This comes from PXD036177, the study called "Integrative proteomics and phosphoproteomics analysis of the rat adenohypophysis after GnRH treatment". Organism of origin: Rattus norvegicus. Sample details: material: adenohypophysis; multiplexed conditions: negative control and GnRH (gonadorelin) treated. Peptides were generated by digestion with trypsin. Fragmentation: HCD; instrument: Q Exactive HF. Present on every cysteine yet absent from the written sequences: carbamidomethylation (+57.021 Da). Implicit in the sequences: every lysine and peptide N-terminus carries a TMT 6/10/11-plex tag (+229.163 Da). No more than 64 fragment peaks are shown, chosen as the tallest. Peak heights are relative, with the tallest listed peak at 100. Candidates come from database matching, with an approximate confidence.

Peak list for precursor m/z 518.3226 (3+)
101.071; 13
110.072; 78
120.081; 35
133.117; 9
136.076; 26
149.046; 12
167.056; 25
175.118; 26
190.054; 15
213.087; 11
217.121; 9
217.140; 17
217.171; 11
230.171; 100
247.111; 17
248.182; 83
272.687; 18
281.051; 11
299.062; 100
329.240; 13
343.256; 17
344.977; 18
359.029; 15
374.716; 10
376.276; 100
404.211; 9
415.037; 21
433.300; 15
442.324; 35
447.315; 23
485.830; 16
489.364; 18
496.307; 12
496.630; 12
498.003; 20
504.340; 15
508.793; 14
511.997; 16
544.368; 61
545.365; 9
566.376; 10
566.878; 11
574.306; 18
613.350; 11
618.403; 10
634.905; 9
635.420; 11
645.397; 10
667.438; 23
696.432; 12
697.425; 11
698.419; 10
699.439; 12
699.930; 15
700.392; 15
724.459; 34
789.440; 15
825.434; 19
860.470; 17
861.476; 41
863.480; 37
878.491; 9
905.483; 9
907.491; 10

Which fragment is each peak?
- tag ion, 230.171
- y(1), 376.276
- y(3), 544.368
- b(2), 442.324
- b(5), 724.459
- y(2), 447.315
- b(4), 667.438
- y(3)++, 272.687
- b(1), 329.240
- imm(Q), 101.071

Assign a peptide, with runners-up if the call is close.
1. VLPQGPSTPAK - very strong, 99%

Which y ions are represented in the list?
y1, y2 and y3.

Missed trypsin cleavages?
No site was missed.